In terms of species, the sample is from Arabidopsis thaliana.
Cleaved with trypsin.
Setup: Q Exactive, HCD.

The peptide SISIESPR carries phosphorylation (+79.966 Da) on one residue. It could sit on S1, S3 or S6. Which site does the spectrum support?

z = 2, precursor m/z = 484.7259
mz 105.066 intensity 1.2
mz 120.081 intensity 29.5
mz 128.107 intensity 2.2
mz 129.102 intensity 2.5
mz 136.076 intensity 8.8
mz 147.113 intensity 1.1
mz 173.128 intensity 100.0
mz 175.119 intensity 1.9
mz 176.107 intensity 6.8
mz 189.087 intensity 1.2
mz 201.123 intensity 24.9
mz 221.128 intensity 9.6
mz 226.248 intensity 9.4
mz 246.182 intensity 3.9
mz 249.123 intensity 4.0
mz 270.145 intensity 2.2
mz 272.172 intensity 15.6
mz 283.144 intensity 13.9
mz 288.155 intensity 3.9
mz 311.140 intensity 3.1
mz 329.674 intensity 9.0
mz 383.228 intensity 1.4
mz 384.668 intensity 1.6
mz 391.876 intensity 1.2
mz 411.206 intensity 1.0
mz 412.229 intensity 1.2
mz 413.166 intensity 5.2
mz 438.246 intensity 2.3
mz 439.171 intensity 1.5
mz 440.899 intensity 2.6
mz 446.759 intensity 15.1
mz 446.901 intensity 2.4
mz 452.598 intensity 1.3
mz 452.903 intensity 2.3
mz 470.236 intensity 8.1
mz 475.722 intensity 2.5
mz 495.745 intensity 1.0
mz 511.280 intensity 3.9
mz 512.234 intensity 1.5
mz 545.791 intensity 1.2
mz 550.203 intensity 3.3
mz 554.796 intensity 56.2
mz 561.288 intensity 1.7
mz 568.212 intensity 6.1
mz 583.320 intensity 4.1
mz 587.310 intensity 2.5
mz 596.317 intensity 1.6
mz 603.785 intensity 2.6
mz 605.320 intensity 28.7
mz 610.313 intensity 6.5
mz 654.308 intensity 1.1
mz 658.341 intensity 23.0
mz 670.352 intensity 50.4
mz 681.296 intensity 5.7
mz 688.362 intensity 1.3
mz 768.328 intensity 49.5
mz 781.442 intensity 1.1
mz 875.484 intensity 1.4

The signal assigned to b3 at 288.155, y4 at 568.212 and y5 at 681.296 is compatible with S6 and not with S3. Localization to S6 is in line with b2 at 201.123, y4 at 568.212 and y6 at 768.328; localization to S1 is not. The position is S6, as in SISIES[+79.9663]PR.

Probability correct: 0.99
Fragment matches:
173.13  a2
175.12  y1
201.12  b2
270.15  b3-H2O
272.17  y2
288.16  b3
383.23  b4-H2O
384.67  y6²⁺
439.17  y3
470.24  y4-H3PO4
475.72  parent-H2O²⁺
550.20  y4-H2O
568.21  y4
583.32  y5-H3PO4
670.35  y6-H3PO4
681.30  y5
768.33  y6